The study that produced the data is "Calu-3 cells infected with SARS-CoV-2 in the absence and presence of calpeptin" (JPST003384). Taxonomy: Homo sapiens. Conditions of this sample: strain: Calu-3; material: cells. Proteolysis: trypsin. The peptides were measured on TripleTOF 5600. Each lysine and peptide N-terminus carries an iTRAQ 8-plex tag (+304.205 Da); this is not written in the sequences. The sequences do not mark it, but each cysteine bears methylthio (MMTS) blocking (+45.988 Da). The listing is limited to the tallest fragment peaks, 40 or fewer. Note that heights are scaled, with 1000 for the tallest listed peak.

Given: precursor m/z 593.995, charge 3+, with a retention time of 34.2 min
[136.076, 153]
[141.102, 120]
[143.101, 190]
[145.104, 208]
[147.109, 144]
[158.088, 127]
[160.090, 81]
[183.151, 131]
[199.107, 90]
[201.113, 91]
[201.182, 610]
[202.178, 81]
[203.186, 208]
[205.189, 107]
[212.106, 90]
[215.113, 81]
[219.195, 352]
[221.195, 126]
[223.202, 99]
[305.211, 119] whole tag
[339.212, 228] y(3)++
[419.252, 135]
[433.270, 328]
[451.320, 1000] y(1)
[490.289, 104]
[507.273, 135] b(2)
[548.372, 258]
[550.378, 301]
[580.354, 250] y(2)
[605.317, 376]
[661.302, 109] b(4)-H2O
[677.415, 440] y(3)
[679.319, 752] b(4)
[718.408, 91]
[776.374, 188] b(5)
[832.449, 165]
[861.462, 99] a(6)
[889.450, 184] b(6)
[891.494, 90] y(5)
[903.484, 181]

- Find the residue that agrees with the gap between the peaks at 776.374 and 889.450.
  Spacing 113.076 -> leucine or isoleucine (L/I), residue mass 113.084.

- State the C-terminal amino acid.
  K, lysine.

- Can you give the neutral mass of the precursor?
  1778.963 Da, obtained as 3 × (m/z − 1.00728).

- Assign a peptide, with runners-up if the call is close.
  1) SDGDPIVDPEK, 90%

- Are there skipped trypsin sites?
  No missed sites.

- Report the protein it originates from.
  SWI/SNF complex subunit SMARCC2 (SMARCC2, Q8TAQ2), residues 813 to 823.

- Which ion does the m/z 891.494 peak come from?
  m/z 891.494 is identified as y(5), representing the last 5 residues (VDPEK), charge 1+.